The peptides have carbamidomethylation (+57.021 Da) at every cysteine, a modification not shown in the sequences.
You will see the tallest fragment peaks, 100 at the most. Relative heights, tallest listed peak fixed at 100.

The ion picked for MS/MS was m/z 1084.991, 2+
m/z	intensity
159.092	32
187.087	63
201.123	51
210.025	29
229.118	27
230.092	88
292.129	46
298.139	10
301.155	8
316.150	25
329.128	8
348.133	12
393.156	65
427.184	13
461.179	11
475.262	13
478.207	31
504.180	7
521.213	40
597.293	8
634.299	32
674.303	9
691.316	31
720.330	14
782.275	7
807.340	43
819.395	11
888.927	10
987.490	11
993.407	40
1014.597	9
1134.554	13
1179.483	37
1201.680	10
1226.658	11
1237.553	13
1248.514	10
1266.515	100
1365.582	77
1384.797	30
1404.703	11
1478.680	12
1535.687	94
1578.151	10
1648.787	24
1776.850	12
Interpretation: [Carbamyl]-WYQIGIVSWGEGCDRDGK
How sure: likely, 80%
Measured neutral mass: 2167.967 Da
Fragment assignments: 159.092 imm. W, 230.092 b1+, 292.129 int YQ, 393.156 b2+, 475.262 y4+, 521.213 b3+, 634.299 b4+, 691.316 b5+, 807.340 y7+, 888.927 y16++, 993.407 y9+, 1179.483 y10+, 1248.514 y11-H2O+, 1266.515 y11+, 1365.582 y12+, 1478.680 y13+, 1535.687 y14+, 1648.787 y15+

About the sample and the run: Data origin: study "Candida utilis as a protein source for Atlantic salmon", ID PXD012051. The sample under study is from Salmo salar. Proteins were proteolysed with trypsin. Which instrument? Q Exactive.